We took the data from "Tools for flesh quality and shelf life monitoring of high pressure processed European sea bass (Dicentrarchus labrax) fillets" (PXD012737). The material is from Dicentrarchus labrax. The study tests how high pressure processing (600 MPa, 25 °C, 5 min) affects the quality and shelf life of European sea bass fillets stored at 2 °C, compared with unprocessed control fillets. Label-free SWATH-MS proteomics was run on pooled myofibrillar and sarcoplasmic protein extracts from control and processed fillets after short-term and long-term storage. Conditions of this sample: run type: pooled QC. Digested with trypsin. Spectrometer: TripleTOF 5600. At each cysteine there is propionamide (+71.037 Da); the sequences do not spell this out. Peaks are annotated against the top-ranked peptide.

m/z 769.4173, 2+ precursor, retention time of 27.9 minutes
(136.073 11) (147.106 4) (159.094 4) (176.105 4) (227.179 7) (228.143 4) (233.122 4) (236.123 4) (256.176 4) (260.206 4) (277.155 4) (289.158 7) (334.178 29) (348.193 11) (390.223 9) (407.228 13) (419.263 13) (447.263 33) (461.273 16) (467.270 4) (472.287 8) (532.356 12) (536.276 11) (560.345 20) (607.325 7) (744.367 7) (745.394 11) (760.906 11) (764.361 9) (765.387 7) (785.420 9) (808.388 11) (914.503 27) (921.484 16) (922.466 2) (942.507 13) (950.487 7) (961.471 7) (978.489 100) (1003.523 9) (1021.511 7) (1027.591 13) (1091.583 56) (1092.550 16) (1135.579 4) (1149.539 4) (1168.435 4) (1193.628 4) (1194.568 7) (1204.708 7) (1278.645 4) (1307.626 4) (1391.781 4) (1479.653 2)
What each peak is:
immonium Y: 136.073
YL internal: 277.155
b3: 334.178
AYL internal: 348.193
y3: 407.228
a4: 419.263
b4: 447.263
AYLL internal: 461.273
y4: 536.276
b5: 560.345
precursor-NH3^2: 760.906
y7: 808.388
b9-NH3: 914.503
y8: 921.484
y9-NH3: 961.471
y9: 978.489
y10: 1091.583
b12: 1278.645
ID: VAYLLGLNSAEM[Oxidation]LK
Est. probability: 0.99
Molecular formula: C69H116N16O21S
Matched intensity: 62%
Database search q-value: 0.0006
Order not shown by the fragments: V1-Y3, N8-A10, L13-K14